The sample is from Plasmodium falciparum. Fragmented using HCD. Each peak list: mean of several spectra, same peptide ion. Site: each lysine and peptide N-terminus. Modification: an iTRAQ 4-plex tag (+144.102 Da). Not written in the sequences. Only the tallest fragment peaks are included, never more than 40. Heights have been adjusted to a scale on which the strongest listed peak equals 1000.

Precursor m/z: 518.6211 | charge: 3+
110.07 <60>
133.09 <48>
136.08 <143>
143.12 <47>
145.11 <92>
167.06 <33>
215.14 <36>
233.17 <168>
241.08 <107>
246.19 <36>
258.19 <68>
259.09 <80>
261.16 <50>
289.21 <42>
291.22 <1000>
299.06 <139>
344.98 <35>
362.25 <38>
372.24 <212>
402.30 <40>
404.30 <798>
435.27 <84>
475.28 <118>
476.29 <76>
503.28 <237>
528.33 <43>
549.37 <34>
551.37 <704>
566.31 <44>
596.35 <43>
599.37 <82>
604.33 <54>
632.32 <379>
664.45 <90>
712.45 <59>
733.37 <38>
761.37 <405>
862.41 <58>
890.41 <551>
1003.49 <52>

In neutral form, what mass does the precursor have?
Subtract 1.00728 from the m/z and multiply the result by 3: 1552.841 Da.

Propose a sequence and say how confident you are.
LNMEEEIFLK
Confidence: very strong, 99%

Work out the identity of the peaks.
y1 +K at 291.22 | y2 +L at 404.30 | y3 +F at 551.37 | y4 +I at 664.45 | b1 +L at 258.19 | b2 +N at 372.24 | b3 +M at 503.28 | b4 +E at 632.32 | b5 +E at 761.37 | b6 +E at 890.41 | b7 +I at 1003.49 | a3 at 475.28 | a4 at 604.33 | a5 at 733.37 | a6 at 862.41 | IF-CO internal at 233.17 | EE-H2O internal at 241.08 | EE internal at 259.09 | IF internal at 261.16 | whole tag at 145.11 | a3 isotope at 476.29

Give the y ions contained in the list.
y1, y2, y3 and y4.